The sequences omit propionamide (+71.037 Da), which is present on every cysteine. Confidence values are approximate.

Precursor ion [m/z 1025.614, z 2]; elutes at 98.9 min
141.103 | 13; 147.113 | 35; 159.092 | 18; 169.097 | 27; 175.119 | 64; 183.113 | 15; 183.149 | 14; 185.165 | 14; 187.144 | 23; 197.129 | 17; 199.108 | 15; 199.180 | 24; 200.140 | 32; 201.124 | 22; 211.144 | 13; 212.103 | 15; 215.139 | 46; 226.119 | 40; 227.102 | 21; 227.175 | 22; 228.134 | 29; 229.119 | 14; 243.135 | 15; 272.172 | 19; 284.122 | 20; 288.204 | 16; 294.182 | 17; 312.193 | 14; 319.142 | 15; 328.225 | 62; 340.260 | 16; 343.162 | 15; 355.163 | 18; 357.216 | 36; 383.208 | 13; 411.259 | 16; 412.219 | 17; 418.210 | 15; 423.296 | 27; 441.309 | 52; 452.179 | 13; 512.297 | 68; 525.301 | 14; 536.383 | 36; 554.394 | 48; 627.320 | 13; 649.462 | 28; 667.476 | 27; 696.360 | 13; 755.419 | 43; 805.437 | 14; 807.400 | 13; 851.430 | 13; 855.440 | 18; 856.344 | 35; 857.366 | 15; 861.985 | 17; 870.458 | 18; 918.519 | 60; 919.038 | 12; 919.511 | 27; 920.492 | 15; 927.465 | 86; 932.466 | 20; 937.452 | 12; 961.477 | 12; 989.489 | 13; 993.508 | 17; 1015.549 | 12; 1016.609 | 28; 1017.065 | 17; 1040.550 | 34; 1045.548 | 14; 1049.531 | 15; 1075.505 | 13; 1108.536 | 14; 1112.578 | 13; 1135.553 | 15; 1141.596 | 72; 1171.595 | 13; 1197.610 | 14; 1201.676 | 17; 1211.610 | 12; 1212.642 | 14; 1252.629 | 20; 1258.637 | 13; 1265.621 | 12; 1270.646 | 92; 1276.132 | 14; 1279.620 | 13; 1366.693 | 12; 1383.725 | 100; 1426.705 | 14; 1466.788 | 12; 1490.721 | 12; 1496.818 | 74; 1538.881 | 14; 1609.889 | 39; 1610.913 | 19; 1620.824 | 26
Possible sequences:
1) TILLLLLETLGDKDHSIR, 0.90
Modifications: none
Theoretical neutral mass: 2049.1834 Da
Backbone bonds with an ion: 15 of 17
Observed mass: 2049.213 Da
Stretches of unproven order: T1-I2, H15-S16
Fragment matches:
1383.725: y12
1270.646: y11
927.465: y8
1496.818: y13
1141.596: y10
512.297: y4
175.119: y1
328.225: b3
918.519: y16^2
441.309: b4
554.394: b5
215.139: b2
755.419: y6
1609.889: y14
536.383: b5-18
1040.550: y9
1016.609: parent-18^2
649.462: b6-18
667.476: b6
423.296: b4-18
199.180: int(IL-28)
187.144: a2
201.124: int(SI)
227.175: int(IL)
1252.629: y11-18
870.458: y7
861.985: y15^2
197.129: b2-18
288.204: y2
340.260: int(ILL)
183.113: int(SI-18)
243.135: int(LE)
1538.881: b14
805.437: y14^2
627.320: y5
1366.693: y12-17

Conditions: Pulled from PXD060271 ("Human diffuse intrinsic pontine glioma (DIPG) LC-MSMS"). Species: Homo sapiens. enzyme=trypsin. MS instrument: Q Exactive HF | fragmentation: HCD.